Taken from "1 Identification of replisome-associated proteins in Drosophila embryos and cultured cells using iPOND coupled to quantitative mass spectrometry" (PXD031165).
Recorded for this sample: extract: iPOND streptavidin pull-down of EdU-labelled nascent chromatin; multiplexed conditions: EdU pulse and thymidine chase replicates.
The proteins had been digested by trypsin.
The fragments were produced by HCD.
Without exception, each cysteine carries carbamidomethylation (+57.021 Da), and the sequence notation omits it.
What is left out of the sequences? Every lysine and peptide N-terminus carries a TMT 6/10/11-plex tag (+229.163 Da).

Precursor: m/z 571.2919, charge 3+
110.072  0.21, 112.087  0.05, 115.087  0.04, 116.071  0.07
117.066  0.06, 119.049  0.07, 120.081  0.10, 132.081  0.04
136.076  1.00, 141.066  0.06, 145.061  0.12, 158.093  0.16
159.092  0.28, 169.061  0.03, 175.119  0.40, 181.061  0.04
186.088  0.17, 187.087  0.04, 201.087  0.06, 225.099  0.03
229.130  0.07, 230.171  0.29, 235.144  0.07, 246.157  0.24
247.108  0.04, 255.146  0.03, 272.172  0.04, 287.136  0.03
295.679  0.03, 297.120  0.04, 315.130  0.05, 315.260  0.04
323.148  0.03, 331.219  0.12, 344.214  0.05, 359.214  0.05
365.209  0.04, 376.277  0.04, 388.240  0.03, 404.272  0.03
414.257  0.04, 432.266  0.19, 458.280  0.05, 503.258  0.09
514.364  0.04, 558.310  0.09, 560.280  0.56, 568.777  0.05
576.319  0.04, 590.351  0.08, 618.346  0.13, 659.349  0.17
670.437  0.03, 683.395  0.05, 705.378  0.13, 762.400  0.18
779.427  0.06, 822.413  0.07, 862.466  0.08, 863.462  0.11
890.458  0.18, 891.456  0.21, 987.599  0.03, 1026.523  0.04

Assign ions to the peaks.
m/z 136.076: immonium Y
m/z 560.280: y6
m/z 175.119: y1
m/z 230.171: intact tag
m/z 159.092: immonium W
m/z 246.157: y2
m/z 432.266: b2
m/z 890.458: b6
m/z 762.400: b5
m/z 659.349: y7
m/z 186.088: internal GQ
m/z 158.093: y1-NH3
m/z 705.378: b4
m/z 618.346: b3
m/z 331.219: b1
m/z 145.061: internal SG
m/z 503.258: y5
m/z 862.466: a6
m/z 590.351: a3
m/z 229.130: y2-NH3
m/z 822.413: y8
m/z 201.087: internal AE
m/z 117.066: internal SG-CO
m/z 112.087: immonium R-NH3
m/z 315.130: internal GGAE
m/z 414.257: b2-H2O
m/z 404.272: a2

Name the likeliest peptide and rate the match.
TTWSGQYVGGAEAR
Confidence: 99%

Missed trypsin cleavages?
No missed sites.

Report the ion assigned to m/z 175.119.
At m/z 175.119 the ion is y1, which denotes the last residue (R), charge 1+.

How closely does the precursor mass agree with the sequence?
The expected m/z is 571.2916, making the error +0.6 ppm.

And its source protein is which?
Streptavidin (P22629, Streptomyces avidinii), residues 114 to 127.